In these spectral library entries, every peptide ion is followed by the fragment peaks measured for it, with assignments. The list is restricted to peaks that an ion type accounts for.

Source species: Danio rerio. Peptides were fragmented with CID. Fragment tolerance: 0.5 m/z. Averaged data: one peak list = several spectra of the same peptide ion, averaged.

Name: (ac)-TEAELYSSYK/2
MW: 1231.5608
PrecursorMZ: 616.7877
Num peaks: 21
344.2 175 b3
397.2 672 y3
398.2 190 y3 isotope
473.2 452 b4
484.4 999 y4
485.4 281 y4 isotope
545.4 206 y9 2+
586.4 613 b5
587.4 278 b5 isotope
607.8 698 p-H2O 2+
647.4 729 y5
648.4 255 y5 isotope
749.4 885 b6
750.4 293 b6 isotope
760.4 432 y6
761.4 233 y6 isotope
836.4 584 b7
837.4 329 b7 isotope
889.4 201 y7
905.4 192 b8-H2O
1068.4 192 b9-H2O
Posterior probability: 0.99

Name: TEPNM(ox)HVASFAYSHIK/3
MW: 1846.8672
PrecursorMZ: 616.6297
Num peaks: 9
540.0 893 y14 3+
610.4 110 p-H2O 3+
647.2 46 y5
718.2 50 y6
809.6 999 y14 2+
851.2 42 b15 2+
865.4 38 y7
952.4 29 y8
1023.4 30 y9
Posterior probability: 0.99

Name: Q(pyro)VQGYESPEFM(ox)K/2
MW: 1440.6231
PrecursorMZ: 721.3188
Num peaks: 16
339.2 142 b3
396.2 392 b4
531.4 293 a5
559.4 504 b5
616.4 209 y10 2+
667.4 434 y5
668.4 185 y5 isotope
688.4 542 b6
689.4 290 b6 isotope
712.8 568 p-H2O 2+
754.4 999 y6
755.4 421 y6 isotope
775.4 392 b7
865.4 215 y7-H2O
883.4 831 y7
884.6 241 y7 isotope
Posterior probability: 0.99